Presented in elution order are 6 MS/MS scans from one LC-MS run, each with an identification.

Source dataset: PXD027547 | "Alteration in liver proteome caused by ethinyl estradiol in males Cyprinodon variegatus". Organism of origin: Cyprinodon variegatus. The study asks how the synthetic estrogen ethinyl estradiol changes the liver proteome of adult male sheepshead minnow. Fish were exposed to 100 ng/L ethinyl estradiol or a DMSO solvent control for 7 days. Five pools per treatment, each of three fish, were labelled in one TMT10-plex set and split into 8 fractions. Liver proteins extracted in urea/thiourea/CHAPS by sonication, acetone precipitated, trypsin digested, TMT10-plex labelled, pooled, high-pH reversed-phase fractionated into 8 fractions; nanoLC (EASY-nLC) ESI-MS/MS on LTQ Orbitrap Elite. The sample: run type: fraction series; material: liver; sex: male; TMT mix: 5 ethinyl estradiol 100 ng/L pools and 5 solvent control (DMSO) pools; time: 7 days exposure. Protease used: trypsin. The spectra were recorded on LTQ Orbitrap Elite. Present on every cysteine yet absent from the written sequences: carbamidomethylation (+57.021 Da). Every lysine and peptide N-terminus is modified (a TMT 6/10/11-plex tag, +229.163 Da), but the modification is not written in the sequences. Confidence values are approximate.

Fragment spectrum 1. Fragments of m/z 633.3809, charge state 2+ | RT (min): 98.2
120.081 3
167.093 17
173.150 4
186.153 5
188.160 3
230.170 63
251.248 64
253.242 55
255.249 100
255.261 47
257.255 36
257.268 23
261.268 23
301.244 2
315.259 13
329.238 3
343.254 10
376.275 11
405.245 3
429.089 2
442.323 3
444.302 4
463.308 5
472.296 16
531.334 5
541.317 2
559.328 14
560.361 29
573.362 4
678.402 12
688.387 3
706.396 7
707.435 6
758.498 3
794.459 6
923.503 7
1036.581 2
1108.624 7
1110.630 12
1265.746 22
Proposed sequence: IESFPSK
Assignment confidence: very strong
Elemental formula: C53[13C]8H98N10[15N]2O16
Source protein: Zgc:162396 (A0A3Q2EH43)
Neutral mass: 1264.747 Da
Annotation:
- 230.170: whole tag
- 560.361: y3
- 1265.746: parent
- 472.296: b2
- 559.328: b3
- 315.259: a1
- 678.402: a4
- 376.275: y1
- 343.254: b1
- 706.396: b4
- 923.503: y6
- 794.459: y5
- 707.435: y4
- 463.308: y2
- 531.334: a3
- 444.302: a2
- 688.387: b4-H2O
- 120.081: imm F
- 541.317: b3-H2O

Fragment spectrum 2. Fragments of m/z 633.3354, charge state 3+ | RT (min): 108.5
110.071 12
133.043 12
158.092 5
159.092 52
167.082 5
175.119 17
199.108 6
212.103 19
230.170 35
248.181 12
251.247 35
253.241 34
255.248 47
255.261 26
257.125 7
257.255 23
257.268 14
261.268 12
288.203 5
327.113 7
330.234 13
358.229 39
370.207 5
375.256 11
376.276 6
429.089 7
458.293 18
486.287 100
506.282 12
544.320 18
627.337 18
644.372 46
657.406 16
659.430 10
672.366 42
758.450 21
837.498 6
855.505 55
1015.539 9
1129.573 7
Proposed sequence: QQWPNCPTLQQIR
Assignment confidence: very strong
Elemental formula: C80[13C]4H133N24[15N]O23S
Source protein: Cathepsin B (A0A3Q2EKC1)
Neutral mass: 1896.984 Da
Annotation:
- 486.287: b2
- 855.505: y7
- 159.092: imm W
- 644.372: a3
- 672.366: b3
- 358.229: b1
- 230.170: whole tag
- 758.450: y6
- 212.103: int. PN
- 627.337: parent-H2O³⁺
- 544.320: y4
- 458.293: a2
- 175.119: y1
- 657.406: y5
- 330.234: a1
- 133.043: imm C(cam)
- 1015.539: y8
- 1129.573: y9
- 257.125: int. QQ
- 837.498: y7-H2O
- 199.108: int. PT
- 158.092: y1-NH3
- 370.207: int. LQQ
- 288.203: y2

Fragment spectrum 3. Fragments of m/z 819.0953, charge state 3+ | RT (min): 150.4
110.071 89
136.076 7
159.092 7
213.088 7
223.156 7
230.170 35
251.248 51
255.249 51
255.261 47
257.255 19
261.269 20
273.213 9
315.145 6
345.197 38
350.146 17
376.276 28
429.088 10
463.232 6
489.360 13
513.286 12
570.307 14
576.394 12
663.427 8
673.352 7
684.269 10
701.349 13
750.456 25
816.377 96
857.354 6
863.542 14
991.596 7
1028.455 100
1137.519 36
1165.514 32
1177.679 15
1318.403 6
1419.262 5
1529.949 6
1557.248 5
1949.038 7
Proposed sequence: DPAGMDPDHIWQLSSSLK
Assignment confidence: very strong
Elemental formula: C103[13C]8H173N25[15N]2O33S
Source protein: Signal peptidase complex subunit 2 (A0A3Q2DFQ4)
Neutral mass: 2454.264 Da
Annotation:
- 1028.455: b8
- 816.377: b6
- 110.071: imm H
- 345.197: b1
- 1137.519: a9
- 230.170: whole tag
- 1165.514: b9
- 376.276: y1
- 750.456: y5
- 350.146: int. PDH
- 1177.679: y8
- 863.542: y6
- 570.307: b4
- 701.349: b5
- 489.360: y2
- 513.286: b3
- 576.394: y3
- 663.427: y4
- 213.088: int. DP
- 991.596: y7
- 159.092: imm W
- 673.352: a5
- 463.232: int. PDHI
- 315.145: int. WQ

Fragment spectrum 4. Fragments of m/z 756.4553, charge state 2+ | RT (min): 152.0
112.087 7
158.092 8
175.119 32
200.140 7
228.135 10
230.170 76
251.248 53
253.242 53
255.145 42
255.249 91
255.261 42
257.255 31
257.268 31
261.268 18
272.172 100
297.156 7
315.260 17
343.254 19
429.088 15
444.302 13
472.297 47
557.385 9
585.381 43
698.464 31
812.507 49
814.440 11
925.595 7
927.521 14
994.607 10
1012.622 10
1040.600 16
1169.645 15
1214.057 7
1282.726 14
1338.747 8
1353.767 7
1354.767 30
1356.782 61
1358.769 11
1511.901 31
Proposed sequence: LELLNLSVEPR
Assignment confidence: very strong
Elemental formula: C65[13C]4H119N16[15N]O20
Source protein: Methionine adenosyltransferase 2 subunit beta (A0A3Q2D0W7)
Neutral mass: 1510.896 Da
Annotation:
- 272.172: y2
- 230.170: whole tag
- 812.507: b5
- 472.297: b2
- 585.381: b3
- 255.145: y2-NH3
- 175.119: y1
- 1511.901: parent
- 698.464: b4
- 343.254: b1
- 315.260: a1
- 1040.600: y9
- 1169.645: y10
- 927.521: y8
- 444.302: a2
- 814.440: y7
- 1012.622: b7
- 994.607: b7-H2O
- 228.135: int. LN
- 557.385: a3
- 158.092: y1-NH3
- 925.595: b6
- 112.087: imm R-NH3
- 200.140: int. LN-CO

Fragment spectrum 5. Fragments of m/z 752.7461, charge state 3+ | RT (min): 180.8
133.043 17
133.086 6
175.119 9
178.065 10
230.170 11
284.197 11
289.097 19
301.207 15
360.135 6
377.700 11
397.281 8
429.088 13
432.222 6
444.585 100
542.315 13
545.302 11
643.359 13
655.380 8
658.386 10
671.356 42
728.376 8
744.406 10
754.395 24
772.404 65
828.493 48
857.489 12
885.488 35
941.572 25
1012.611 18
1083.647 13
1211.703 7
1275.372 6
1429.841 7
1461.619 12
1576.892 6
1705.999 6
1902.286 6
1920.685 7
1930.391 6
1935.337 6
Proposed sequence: APSGETICQAALGLLLQER
Assignment confidence: very strong
Elemental formula: C94[13C]4H167N26[15N]O31S
Source protein: Methylcrotonoyl-CoA carboxylase subunit alpha, mitochondrial (A0A3Q2GJS0)
Neutral mass: 2255.216 Da
Annotation:
- 772.404: b6
- 828.493: y7
- 671.356: b5
- 885.488: b7
- 941.572: y8
- 754.395: b6-H2O
- 289.097: int. CQ
- 1012.611: y9
- 133.043: imm C(cam)
- 301.207: b1
- 542.315: b4
- 1083.647: y10
- 643.359: a5
- 857.489: a7
- 284.197: int. LGL
- 545.302: y4
- 230.170: whole tag
- 658.386: y5
- 744.406: a6
- 175.119: y1
- 397.281: int. LGLL
- 1211.703: y11
- 432.222: y3
- 360.135: int. CQA

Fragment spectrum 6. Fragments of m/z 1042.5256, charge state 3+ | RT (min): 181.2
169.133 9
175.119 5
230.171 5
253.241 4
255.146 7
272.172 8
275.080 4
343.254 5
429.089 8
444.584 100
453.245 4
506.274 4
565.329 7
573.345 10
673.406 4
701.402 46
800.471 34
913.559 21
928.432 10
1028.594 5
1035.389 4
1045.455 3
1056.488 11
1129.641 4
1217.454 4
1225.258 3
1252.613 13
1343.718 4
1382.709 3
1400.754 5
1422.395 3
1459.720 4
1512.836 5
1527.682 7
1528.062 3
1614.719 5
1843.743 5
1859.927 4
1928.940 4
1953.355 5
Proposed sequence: LTEQVLNTVDGISCNPVQGAMYSFPR
Assignment confidence: strong
Elemental formula: C133[13C]4H218N35[15N]O43S2
Source protein: alanine transaminase (A0A3Q2EGZ6)
Neutral mass: 3124.555 Da
Annotation:
- 701.402: b4
- 800.471: b5
- 913.559: b6
- 1252.613: y11
- 1056.488: y9
- 573.345: b3
- 928.432: y8
- 272.172: y2
- 255.146: y2-NH3
- 1512.836: b12
- 343.254: b1
- 175.119: y1
- 230.171: whole tag
- 506.274: y4
- 275.080: int. CN
- 453.245: int. PVQGA
- 673.406: a4